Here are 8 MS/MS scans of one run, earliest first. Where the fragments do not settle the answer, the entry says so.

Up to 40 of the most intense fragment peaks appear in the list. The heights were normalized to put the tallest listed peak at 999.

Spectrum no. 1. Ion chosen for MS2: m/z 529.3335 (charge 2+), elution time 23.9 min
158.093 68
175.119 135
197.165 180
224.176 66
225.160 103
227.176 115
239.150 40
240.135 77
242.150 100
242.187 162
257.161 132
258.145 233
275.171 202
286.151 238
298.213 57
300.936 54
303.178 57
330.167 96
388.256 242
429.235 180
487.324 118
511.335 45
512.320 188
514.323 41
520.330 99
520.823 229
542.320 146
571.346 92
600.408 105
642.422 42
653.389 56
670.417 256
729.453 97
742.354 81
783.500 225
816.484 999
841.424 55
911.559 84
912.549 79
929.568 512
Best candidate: KLSEIVLQK
Confidence in the match: almost certain, 99%
Peak labels:
* 224.176 = b2-H2O
* 225.160 = b2-NH3
* 242.150 = int(LQ)
* 242.187 = b2
* 257.161 = y2-H2O
* 258.145 = y2-NH3
* 275.171 = y2
* 330.167 = int(LSE)
* 388.256 = y3
* 429.235 = int(SEIV)
* 487.324 = y4
* 520.330 = precursor-H2O++
* 520.823 = precursor-NH3++
* 571.346 = b5
* 600.408 = y5
* 642.422 = a6
* 653.389 = b6-NH3
* 670.417 = b6
* 729.453 = y6
* 783.500 = b7
* 816.484 = y7
* 911.559 = b8
* 912.549 = y8-NH3
* 929.568 = y8

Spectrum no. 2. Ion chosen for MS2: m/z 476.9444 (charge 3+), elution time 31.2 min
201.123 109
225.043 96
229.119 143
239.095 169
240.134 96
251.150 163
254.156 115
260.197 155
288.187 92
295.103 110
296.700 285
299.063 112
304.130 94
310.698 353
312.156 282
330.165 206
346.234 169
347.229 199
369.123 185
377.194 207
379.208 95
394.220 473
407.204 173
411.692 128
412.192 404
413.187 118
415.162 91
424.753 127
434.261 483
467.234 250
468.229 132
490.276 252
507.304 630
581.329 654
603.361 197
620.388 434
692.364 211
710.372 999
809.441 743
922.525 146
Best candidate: KQHLLVEFSSLK
Confidence in the match: almost certain, 99%
Peak labels:
* 201.123 = int(SL)
* 229.119 = int(VE)
* 240.134 = b2-NH3
* 251.150 = int(HL)
* 254.156 = b4++
* 260.197 = y2
* 310.698 = b5++
* 347.229 = y3
* 377.194 = b3-NH3
* 379.208 = int(QHL)
* 394.220 = b3
* 424.753 = b7++
* 434.261 = y4
* 490.276 = b4-NH3
* 507.304 = b4
* 581.329 = y5
* 603.361 = b5-NH3
* 620.388 = b5
* 692.364 = y6-H2O
* 710.372 = y6
* 809.441 = y7
* 922.525 = y8

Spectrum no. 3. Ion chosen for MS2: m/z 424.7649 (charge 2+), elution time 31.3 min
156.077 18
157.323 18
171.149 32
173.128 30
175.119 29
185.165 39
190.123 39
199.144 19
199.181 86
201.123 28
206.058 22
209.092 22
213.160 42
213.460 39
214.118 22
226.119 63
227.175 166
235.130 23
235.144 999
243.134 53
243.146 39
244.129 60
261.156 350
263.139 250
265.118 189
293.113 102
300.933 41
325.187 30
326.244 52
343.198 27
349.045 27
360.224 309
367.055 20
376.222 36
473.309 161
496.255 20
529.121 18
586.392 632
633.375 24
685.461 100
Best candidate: YVLIVNK
Confidence in the match: highly likely, 90%
Peak labels:
* 185.165 = int(VL-CO)
* 199.181 = int(LI-CO)
* 213.160 = int(VL)
* 214.118 = int(VN)
* 227.175 = int(LI)
* 235.144 = a2
* 243.146 = y2-H2O
* 244.129 = y2-NH3
* 261.156 = y2
* 263.139 = b2
* 326.244 = int(VLI)
* 343.198 = y3-NH3
* 360.224 = y3
* 376.222 = b3
* 473.309 = y4
* 586.392 = y5
* 685.461 = y6

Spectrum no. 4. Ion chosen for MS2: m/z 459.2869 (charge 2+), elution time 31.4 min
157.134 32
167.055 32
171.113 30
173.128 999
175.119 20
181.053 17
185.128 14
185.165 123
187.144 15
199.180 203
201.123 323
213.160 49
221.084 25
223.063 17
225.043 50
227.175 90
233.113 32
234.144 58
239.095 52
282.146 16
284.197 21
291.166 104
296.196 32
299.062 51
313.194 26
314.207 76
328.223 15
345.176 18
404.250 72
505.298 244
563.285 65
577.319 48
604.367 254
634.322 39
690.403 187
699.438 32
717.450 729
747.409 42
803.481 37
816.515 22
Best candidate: TVIVTLGSK
Confidence in the match: almost certain, 99%
Peak labels:
* 171.113 = int(LG)
* 173.128 = a2
* 185.165 = int(VI-CO)
* 201.123 = b2
* 213.160 = int(VI)
* 234.144 = y2
* 291.166 = y3
* 296.196 = b3-H2O
* 314.207 = b3
* 404.250 = y4
* 505.298 = y5
* 604.367 = y6
* 699.438 = y7-H2O
* 717.450 = y7
* 816.515 = y8

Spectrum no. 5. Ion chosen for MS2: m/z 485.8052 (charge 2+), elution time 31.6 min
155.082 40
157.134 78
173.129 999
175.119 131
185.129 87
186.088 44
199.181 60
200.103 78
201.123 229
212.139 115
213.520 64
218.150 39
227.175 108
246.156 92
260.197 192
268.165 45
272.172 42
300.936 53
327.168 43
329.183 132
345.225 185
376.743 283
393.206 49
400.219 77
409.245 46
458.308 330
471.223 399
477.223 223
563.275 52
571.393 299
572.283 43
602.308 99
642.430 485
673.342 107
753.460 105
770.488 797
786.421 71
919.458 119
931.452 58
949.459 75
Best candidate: TVQAIIVAR
Confidence in the match: almost certain, 99%
Peak labels:
* 157.134 = int(AI-CO)
* 173.129 = a2
* 175.119 = y1
* 185.129 = int(AI)
* 199.181 = int(II-CO)
* 200.103 = int(QA)
* 201.123 = b2
* 227.175 = int(II)
* 246.156 = y2
* 329.183 = b3
* 345.225 = y3
* 400.219 = b4
* 458.308 = y4
* 571.393 = y5
* 642.430 = y6
* 753.460 = y7-NH3
* 770.488 = y7

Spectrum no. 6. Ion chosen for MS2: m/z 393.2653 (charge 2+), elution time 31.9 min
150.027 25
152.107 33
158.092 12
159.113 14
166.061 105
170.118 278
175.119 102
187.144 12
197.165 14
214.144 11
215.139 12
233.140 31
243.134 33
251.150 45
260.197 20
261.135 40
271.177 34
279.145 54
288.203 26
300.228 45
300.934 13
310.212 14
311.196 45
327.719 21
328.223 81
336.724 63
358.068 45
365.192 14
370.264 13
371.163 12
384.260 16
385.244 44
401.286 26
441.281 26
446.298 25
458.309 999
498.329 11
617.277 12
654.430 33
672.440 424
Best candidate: LTIGLLR
Confidence in the match: less likely, 30%
Could also be: ITLGLIR [less likely, 30%]; LTLGILR [less likely, 30%]
Peak labels under the best match:
* 158.092 = y1-NH3
* 175.119 = y1
* 187.144 = a2
* 215.139 = b2
* 271.177 = y2-NH3
* 288.203 = y2
* 300.228 = a3
* 310.212 = b3-H2O
* 327.719 = y6-H2O++
* 328.223 = b3
* 336.724 = y6++
* 384.260 = precursor-H2O++
* 385.244 = b4
* 401.286 = y3
* 441.281 = y4-NH3
* 458.309 = y4
* 498.329 = b5
* 654.430 = y6-H2O
* 672.440 = y6

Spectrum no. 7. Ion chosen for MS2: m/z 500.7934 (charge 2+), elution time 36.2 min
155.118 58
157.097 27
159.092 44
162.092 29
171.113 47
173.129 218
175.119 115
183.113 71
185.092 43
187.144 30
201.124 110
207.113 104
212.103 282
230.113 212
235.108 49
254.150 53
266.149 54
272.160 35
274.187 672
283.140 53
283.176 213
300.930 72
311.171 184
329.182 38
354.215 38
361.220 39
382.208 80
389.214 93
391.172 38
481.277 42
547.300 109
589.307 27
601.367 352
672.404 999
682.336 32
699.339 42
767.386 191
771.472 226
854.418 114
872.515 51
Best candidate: GATVAVLDVR
Confidence in the match: almost certain, 98%
Peak labels:
* 171.113 = int(VA)
* 173.129 = int(TV-CO)
* 175.119 = y1
* 183.113 = int(TV-H2O)
* 201.124 = int(TV)
* 212.103 = b3-H2O
* 230.113 = b3
* 254.150 = int(ATV-H2O)
* 272.160 = int(ATV)
* 274.187 = y2
* 311.171 = b4-H2O
* 329.182 = b4
* 382.208 = b5-H2O
* 389.214 = y3
* 481.277 = b6-H2O
* 601.367 = y5
* 672.404 = y6
* 771.472 = y7
* 872.515 = y8

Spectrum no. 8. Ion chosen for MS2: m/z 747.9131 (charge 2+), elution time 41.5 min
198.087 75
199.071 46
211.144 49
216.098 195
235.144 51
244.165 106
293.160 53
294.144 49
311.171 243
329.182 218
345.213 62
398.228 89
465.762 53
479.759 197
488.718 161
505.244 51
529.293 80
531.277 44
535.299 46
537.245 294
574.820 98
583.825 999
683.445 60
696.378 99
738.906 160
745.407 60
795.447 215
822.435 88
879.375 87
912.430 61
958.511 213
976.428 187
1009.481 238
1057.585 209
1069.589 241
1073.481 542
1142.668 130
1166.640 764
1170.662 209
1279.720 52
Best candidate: QSLPPNLTIADTPK
Confidence in the match: highly likely, 95%
Peak labels:
* 198.087 = b2-H2O
* 199.071 = b2-NH3
* 211.144 = int(LP)
* 216.098 = b2
* 244.165 = y2
* 311.171 = b3-H2O
* 329.182 = b3
* 345.213 = y3
* 531.277 = y5
* 535.299 = y10++
* 574.820 = y11-H2O++
* 583.825 = y11++
* 738.906 = precursor-H2O++
* 745.407 = y7
* 1069.589 = y10
* 1166.640 = y11
* 1279.720 = y12

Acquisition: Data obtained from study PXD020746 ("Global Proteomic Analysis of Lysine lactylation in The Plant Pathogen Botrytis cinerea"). Sample conditions: organism: Botrytis cinerea; strain: B05.10; material: mycelium; genotype: wild type; medium: YEPD; extract: anti-lactyllysine enriched tryptic peptides. Enzyme: trypsin. The fragmentation method was HCD, and the measurements were made on Q Exactive HF.